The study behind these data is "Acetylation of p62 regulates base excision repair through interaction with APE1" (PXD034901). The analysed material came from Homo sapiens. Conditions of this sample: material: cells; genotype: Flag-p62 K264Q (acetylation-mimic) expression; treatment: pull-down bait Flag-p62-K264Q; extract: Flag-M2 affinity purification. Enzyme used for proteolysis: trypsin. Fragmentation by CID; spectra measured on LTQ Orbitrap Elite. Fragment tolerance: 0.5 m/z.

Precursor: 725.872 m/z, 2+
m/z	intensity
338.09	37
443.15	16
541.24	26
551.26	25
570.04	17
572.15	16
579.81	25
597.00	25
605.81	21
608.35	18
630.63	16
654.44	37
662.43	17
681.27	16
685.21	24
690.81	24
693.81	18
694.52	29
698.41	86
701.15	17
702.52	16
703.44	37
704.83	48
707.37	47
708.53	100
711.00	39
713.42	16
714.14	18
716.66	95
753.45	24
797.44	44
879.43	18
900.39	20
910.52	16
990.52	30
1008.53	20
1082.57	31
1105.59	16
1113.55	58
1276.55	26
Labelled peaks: y2 (338.09); y4 (551.26); y5 (698.41); y6 (797.44); y7 (910.52); y9 (1082.57); y10^2+ (605.81); y11^2+ (662.43); b5 (541.24); b6 (654.44); b7 (753.45); b8 (900.39); b10 (1113.55); b11 (1276.55); y5-17 (681.27); y8-17 (1008.53); y10-18^2+ (597.00); prec-18^2+ (716.66)
Proposed peptides:
  (+27.99)-VLQGDLVM(+15.99)NVYR (confidence 90%)
Chemical formula: C63H103N17O20S | Theoretical neutral mass: 1449.7286 Da | Matched intensity: 51% | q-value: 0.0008 | Protein: Fatty acid synthase (FASN, P49327) | Residues: 1496-1507 | Species: Homo sapiens | Precursor neutral mass: 1449.729 Da | Stretches of unproven order: G4-D5, N9-V10